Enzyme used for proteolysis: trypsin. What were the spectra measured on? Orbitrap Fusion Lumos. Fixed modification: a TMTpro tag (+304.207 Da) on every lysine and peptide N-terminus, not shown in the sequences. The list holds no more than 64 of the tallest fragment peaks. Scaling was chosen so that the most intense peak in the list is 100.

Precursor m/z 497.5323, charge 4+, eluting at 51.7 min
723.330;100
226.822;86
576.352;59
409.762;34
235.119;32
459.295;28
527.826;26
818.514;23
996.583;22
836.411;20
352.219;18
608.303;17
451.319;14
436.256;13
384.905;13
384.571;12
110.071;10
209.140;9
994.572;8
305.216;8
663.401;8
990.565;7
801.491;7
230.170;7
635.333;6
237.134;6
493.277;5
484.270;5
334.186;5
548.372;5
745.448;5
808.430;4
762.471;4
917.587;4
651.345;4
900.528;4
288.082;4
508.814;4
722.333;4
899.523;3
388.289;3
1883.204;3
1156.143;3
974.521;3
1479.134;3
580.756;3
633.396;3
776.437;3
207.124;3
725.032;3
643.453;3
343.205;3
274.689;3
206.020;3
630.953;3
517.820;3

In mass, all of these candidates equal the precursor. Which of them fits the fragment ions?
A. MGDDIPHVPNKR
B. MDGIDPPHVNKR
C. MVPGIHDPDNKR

A, MGDDIPHVPNKR.

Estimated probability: 99%
Ion assignments: 110.071 -> Imm-H; 207.124 -> PH-CO internal; 209.140 -> HV-CO internal; 235.119 -> PH internal; 237.134 -> HV internal; 288.082 -> GDD internal; 305.216 -> cleaved tag; 334.186 -> PHV internal; 352.219 -> y6+++; 384.571 -> y7+++; 384.905 -> y7+++ M+1; 409.762 -> y4++; 436.256 -> b1+; 459.295 -> y5++; 493.277 -> b2+; 527.826 -> y6++; 576.352 -> y7++; 608.303 -> b3+; 723.330 -> b4+; 776.437 -> y11++; 801.491 -> y4-NH3+; 818.514 -> y4+; 836.411 -> b5+; 917.587 -> y5+